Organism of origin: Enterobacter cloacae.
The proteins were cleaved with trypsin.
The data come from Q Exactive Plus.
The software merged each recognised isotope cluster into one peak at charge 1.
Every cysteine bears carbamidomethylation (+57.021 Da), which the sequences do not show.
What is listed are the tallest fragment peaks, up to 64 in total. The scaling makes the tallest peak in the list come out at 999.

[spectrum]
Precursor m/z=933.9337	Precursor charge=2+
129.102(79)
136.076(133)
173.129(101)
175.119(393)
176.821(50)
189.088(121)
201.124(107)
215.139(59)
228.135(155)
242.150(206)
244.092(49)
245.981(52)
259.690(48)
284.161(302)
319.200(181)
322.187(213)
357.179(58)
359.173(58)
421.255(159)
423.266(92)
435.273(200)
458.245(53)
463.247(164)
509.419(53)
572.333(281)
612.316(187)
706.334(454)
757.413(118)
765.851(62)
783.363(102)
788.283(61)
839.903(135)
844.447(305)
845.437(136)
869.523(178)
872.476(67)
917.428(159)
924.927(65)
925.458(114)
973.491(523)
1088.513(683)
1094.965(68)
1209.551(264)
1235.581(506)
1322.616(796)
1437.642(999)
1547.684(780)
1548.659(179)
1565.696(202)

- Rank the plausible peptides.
  TSLQDSFDESNAHLFR
Assignment confidence: almost certain

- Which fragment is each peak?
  {"1437.642": "y12", "1322.616": "y11", "1547.684": "y13-H2O", "1088.513": "y9", "973.491": "y8", "1235.581": "y10", "175.119": "y1", "844.447": "y7", "284.161": "b3-H2O", "572.333": "y4", "322.187": "y2", "242.150": "LQ internal", "1565.696": "y13", "435.273": "y3", "1548.659": "y13-NH3", "845.437": "y7 M+1", "839.903": "y14^2+", "189.088": "b2", "757.413": "y6", "201.124": "SL internal", "783.363": "y13^2+", "173.129": "SL-CO internal", "924.927": "precursor-H2O^2+", "357.179": "LQD internal", "244.092": "QD internal"}

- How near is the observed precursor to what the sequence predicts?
  The calculated value is m/z 933.9345, and the resulting error is -0.8 ppm.

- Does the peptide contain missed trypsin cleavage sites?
  Zero missed sites.

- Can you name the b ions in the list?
  b2.